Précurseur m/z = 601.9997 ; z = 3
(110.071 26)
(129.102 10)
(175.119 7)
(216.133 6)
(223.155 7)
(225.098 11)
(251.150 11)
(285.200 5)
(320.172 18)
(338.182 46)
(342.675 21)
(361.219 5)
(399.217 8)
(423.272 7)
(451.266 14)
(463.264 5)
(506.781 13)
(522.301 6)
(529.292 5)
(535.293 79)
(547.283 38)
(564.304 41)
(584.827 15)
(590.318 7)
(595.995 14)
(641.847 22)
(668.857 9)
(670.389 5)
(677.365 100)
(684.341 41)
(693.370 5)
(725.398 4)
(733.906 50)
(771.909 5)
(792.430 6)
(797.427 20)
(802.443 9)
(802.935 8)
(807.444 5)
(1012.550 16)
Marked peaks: y1 +R (175.119), y3 +VS (361.219), y5 +GE (547.283), y6 +H (684.341), y6++ (342.675), y7 +L (797.427), y7++ (399.217), y8++ +K (463.264), y9 +S (1012.550), y9++ (506.781), y11++ +GV (584.827), y12++ +N (641.847), y13++ +A (677.365), y14++ +I (733.906), y15++ +H (802.443), y15+++ (535.293), y16+++ +S (564.304), b3 +LSH (338.182), b4 +I (451.266), b5 +A (522.301), b7 +NG (693.370), b8 +V (792.430), y13-NH3++ (668.857), y14-NH3++ (725.398), b3-H2O (320.172), a4 (423.272), prec-H2O+++ (595.995), internal SK (216.133), internal HI-CO (223.155), internal SH (225.098), internal HI (251.150), Imm-H (110.071)
Assignment: LSHIANGVSKLHGEVSR, probability 99%
Chemical formula: C77H130N26O24; Calculated monoisotopic mass: 1802.9751 Da; Precursor mass error: +1.2 ppm; Explained intensity: 93%; Bonds covered: 14 of 16; Precursor neutral mass: 1802.977 Da

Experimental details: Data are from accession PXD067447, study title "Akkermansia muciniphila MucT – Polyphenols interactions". Sample: Akkermansia muciniphila ATCC BAA-835. Sample conditions: strain: MucT (ATCC BAA-835); material: cells; medium: basal medium; treatment: vehicle control; time: 21 h. Digestion was done with trypsin. Instrument used: Orbitrap Exploris 480. Fragmentation used: HCD.